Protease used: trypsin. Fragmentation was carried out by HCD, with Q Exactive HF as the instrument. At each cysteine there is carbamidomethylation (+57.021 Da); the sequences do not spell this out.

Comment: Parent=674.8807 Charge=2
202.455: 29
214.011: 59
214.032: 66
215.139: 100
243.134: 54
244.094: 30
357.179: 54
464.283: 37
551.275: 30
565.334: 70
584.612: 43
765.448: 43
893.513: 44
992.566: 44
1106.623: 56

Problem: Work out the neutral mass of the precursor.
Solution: Computed: 1347.747 Da. Method: (m/z − 1.00728) × 2.

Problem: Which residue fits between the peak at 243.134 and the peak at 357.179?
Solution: Gap: 114.045 | Match: asparagine (N) | Residue mass: 114.043

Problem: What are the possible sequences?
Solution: IENVQK(lac)TGFIK - 90%

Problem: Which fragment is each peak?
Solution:
- y4, 464.283
- y5 +T, 565.334
- y6 +K(lac), 765.448
- y7 +Q, 893.513
- y8 +V, 992.566
- y9 +N, 1106.623
- b2 +IE, 243.134
- b3 +N, 357.179
- a2, 215.139
- internal EN, 244.094

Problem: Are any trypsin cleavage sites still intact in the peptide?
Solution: There are none.

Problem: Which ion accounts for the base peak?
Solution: That's a2 at m/z 215.139, in other words the first 2 residues (IE), charge 1+, minus CO.